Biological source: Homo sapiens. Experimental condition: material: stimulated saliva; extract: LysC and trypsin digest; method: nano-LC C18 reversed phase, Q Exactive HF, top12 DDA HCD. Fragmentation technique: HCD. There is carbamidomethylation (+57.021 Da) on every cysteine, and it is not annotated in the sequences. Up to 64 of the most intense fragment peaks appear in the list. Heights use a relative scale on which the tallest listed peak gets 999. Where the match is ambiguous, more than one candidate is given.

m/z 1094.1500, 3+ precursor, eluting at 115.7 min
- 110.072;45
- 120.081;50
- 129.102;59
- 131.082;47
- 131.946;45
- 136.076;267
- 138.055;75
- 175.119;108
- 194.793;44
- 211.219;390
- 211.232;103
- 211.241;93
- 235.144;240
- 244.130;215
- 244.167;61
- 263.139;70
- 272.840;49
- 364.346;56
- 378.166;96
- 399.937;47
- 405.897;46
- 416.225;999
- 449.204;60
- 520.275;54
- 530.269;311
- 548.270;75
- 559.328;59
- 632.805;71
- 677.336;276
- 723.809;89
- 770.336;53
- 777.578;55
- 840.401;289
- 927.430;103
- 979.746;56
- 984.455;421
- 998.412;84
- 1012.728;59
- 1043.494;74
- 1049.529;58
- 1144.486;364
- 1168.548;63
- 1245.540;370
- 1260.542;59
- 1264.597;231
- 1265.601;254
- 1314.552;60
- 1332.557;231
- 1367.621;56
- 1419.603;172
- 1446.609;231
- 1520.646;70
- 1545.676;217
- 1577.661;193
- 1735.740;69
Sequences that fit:
1) YVDAVINHMCGN[+0.9840]AVSAGTSSTCGSYFNPGSR	0.80
2) YVDAVIN[+0.9840]HMCGNAVSAGTSSTCGSYFNPGSR	0.05
Too few site-determining ions to place the modification firmly.
Identified fragments (top candidate): 175.119 is y1 | 416.225 is y4 | 530.269 is y5 | 677.336 is y6 | 840.401 is y7 | 927.430 is y8 | 984.455 is y9 | 1144.486 is y10 | 1245.540 is y11 | 1332.557 is y12 | 1419.603 is y13 | 1520.646 is y14 | 1577.661 is y15 | 1735.740 is y17 | 263.139 is b2 | 378.166 is b3 | 449.204 is b4 | 548.270 is b5 | 1043.494 is b9 | 1260.542 is b11 | 1446.609 is b13 | 723.809 is b13^2 | 1545.676 is b14 | 1314.552 is y12-18 | 235.144 is a2 | 520.275 is a5 | 110.072 is immonium H | 120.081 is immonium F | 136.076 is immonium Y